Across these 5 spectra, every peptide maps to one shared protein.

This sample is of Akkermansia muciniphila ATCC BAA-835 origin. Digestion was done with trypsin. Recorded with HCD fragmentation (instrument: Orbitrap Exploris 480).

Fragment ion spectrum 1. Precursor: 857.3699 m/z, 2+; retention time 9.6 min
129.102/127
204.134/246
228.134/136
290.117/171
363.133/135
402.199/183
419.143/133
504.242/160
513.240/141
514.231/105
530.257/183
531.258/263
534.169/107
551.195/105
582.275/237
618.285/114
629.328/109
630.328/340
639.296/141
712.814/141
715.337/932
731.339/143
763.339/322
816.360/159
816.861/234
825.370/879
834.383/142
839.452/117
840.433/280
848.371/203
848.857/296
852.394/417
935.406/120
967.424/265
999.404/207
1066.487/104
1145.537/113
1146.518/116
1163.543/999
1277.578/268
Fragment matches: 204.134: y2 +GK | 504.242: y6 | 618.285: y7 +N | 715.337: y8 +P | 852.394: y9 +H | 967.424: y10 +D | 1066.487: y11 +V | 1163.543: y12 +P | 582.275: y12^2 | 1277.578: y13 +N | 639.296: y13^2 | 712.814: y14^2 +M[Oxidation] | 763.339: y15^2 +T | 290.117: b3 +GMT | 551.195: b5 +M[Oxidation]N | 999.404: b9 | 129.102: y1-H2O | 834.383: y9-H2O | 1145.537: y12-H2O | 1146.518: y12-NH3 | 731.339: y15-CH4SO^2 | 419.143: b4-H2O | 534.169: b5-NH3 | 935.406: b9-CH4SO | 825.370: prec-CH4SO^2 | 848.371: prec-H2O^2 | 848.857: prec-NH3^2 | 363.133: internal TM[Oxidation]N
Peptide call: GMTM[Oxidation]NPVDHPNGGGEGK
Probability correct: 99%

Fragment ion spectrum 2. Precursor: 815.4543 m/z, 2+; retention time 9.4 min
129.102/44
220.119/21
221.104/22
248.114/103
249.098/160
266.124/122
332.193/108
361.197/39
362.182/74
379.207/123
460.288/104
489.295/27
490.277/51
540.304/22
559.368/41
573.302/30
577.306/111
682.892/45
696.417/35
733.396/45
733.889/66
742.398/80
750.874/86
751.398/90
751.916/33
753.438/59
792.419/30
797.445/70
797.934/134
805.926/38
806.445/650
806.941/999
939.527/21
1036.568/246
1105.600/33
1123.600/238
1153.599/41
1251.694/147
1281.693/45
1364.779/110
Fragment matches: 332.193: y3 +GQK | 460.288: y4 +K | 696.417: y6 +HV | 753.438: y7 +G | 1036.568: y9 +PW | 1123.600: y10 +S | 1251.694: y11 +K | 1364.779: y12 +L | 682.892: y12^2 | 266.124: b2 +QH | 379.207: b3 +L | 742.398: b13^2 | 129.102: y1-H2O | 1105.600: y10-H2O | 248.114: b2-H2O | 249.098: b2-NH3 | 361.197: b3-H2O | 362.182: b3-NH3 | 489.295: b4-H2O | 490.277: b4-NH3 | 577.306: b5-NH3 | 1153.599: b10-NH3 | 1281.693: b11-NH3 | 733.396: b13-H2O^2 | 733.889: b13-NH3^2 | 806.445: prec-H2O^2 | 806.941: prec-NH3^2
Peptide call: QHLKSPWGHVKGQK
Probability correct: 99%

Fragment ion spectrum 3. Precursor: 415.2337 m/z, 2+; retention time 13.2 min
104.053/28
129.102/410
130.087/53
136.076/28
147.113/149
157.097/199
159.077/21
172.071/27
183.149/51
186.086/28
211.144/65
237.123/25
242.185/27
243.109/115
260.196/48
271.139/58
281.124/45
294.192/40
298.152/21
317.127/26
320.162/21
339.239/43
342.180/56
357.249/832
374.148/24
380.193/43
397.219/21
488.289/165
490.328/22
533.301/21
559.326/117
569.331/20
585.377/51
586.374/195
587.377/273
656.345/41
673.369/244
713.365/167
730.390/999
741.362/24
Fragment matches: 147.113: y1 +K | 260.196: y2 +L | 357.249: y3 +P | 488.289: y4 +M | 559.326: y5 +A | 673.369: y6 +N | 730.390: y7 +G | 157.097: b2 +VG | 271.139: b3 +N | 342.180: b4 +A | 130.087: y1-NH3 | 242.185: y2-H2O | 339.239: y3-H2O | 656.345: y6-NH3 | 713.365: y7-NH3 | 129.102: a2 | 172.071: internal GN | 183.149: internal PL-CO | 186.086: internal NA | 211.144: internal PL | 243.109: internal GNA | 317.127: internal NAM | 374.148: internal GNAM | 104.053: immonium M
Peptide call: VGNAMPLK
Probability correct: 99%

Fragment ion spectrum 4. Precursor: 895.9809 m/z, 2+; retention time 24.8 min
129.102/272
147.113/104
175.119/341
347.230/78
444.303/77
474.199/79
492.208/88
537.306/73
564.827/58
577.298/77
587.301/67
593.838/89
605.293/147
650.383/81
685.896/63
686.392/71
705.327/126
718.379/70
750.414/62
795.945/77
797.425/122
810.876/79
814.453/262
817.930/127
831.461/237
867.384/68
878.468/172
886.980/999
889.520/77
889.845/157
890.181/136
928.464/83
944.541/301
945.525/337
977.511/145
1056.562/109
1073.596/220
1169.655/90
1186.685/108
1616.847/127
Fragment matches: 175.119: y1 +R | 444.303: y3 +IR | 814.453: y7 | 1073.596: y9 +KM | 1186.685: y10 +I | 593.838: y10^2 | 650.383: y11^2 +L | 685.896: y12^2 +A | 795.945: y14^2 +GY | 831.461: y15^2 +A | 492.208: b5 | 605.293: b6 +L | 718.379: b7 +I | 977.511: b9 +KM | 1616.847: b15 | 797.425: y7-NH3 | 928.464: y8-NH3 | 1169.655: y10-NH3 | 474.199: b5-H2O | 1056.562: b10-H2O | 577.298: a6 | 886.980: prec-H2O^2 | 686.392: y12^2 M+1
Peptide call: EAGYALIKMPSGEIRR
Probability correct: 99%

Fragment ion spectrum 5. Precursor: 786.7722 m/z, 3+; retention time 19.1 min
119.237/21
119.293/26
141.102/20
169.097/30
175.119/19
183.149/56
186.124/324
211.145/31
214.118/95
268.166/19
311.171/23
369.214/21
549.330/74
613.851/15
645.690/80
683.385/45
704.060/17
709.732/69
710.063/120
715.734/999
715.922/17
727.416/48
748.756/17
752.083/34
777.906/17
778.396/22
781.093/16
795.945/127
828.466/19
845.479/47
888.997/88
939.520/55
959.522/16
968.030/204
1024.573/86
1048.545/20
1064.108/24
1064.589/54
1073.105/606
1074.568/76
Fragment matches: 175.119: y1 +R | 828.466: y9 | 549.330: y11^2 +IR | 613.851: y12^2 +E | 727.416: y14^2 +NI | 795.945: y15^2 +H | 845.479: y16^2 +V | 888.997: y17^2 +S | 939.520: y18^2 +T | 968.030: y19^2 +G | 1024.573: y20^2 +L | 683.385: y20^3 | 1073.105: y21^2 +P | 715.734: y21^3 | 748.756: y22^3 +V | 214.118: b2 +NV | 311.171: b3 +P | 959.522: y19-NH3^2 | 1064.589: y21-NH3^2 | 186.124: a2 | 781.093: prec-NH3^3 | 183.149: internal PL-CO | 211.145: internal PL | 268.166: internal PLG | 369.214: internal PLGT
Peptide call: NVPLGTSVHNIEIRPGSGGKVAR
Probability correct: 99%

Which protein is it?
Large ribosomal subunit protein uL2 (rplB, B2UMT7).

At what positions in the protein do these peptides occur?
VGNAMPLK (126-133), NVPLGTSVHNIEIRPGSGGKVAR (134-156), EAGYALIKMPSGEIRR (168-183), GMTMNPVDHPNGGGEGK (222-238), QHLKSPWGHVKGQK (246-259).

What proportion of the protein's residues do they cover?
78 of 278 residues (28%).